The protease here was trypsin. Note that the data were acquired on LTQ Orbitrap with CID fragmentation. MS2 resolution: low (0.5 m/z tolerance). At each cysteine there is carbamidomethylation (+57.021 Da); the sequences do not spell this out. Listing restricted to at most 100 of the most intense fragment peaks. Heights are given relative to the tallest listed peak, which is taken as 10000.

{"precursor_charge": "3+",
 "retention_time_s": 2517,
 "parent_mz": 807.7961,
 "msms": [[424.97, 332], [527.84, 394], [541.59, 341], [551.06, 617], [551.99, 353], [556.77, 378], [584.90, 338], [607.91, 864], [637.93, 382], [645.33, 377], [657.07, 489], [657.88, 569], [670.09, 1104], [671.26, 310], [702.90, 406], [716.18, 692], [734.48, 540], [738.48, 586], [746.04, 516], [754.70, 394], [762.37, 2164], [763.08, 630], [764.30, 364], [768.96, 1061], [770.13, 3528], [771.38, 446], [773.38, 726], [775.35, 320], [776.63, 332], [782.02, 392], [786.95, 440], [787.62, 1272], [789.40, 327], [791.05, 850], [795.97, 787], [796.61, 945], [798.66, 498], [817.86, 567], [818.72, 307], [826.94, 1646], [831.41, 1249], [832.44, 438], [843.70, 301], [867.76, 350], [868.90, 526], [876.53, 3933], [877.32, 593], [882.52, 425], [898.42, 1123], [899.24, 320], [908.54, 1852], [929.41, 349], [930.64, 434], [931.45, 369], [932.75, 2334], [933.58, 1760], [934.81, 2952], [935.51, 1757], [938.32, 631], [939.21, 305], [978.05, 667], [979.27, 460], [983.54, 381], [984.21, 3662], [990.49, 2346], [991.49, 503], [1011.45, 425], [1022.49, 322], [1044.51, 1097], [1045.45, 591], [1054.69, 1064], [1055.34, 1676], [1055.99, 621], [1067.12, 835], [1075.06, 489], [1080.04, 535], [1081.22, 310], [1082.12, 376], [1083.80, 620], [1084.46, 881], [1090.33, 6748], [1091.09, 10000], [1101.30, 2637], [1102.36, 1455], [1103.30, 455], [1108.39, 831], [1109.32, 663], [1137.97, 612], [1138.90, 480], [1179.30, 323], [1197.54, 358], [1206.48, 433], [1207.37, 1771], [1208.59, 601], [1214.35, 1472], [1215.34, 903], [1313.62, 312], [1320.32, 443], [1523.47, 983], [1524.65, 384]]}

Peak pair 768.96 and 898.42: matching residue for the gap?
The residue matching the gap of 129.46 is glutamate (E), residue mass 129.04.

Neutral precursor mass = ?
2420.366 Da [(m/z − 1.00728) × 3].

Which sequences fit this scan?
1) LKAEDLVEPIVIGNVDAVKEAAK | 99%

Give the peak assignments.
y11++ = 551.06 | y12++ = 607.91 | y13++ = 657.07 | b6 = 670.09 | b6 isotope = 671.26 | y7 = 716.18 | y15++ = 762.37 | b7 = 768.96 | y22+++ = 770.13 | y16++ = 826.94 | y8 = 831.41 | y8 isotope = 832.44 | y17++ = 876.53 | b8 = 898.42 | b8 isotope = 899.24 | y18++ = 932.75 | b18++ = 938.32 | y19++ = 990.49 | y10 = 1044.51 | y10 isotope = 1045.45 | y20++ = 1055.34 | b20++ = 1067.12 | y21++ = 1091.09 | y11 = 1101.30 | b10 = 1108.39 | b10 isotope = 1109.32 | b22++ = 1137.97 | b11 = 1207.37 | y12 = 1214.35 | y12 isotope = 1215.34 | y13 = 1313.62 | y15 = 1523.47 | y15 isotope = 1524.65

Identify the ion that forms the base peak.
It is y21++ at m/z 1091.09: the last 21 residues (AEDLVEPIVIGNVDAVKEAAK), charge 2+.

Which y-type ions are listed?
y7, y8, y10, y11, y12, y13, y15, y16, y17, y18, y19, y20, y21 and y22.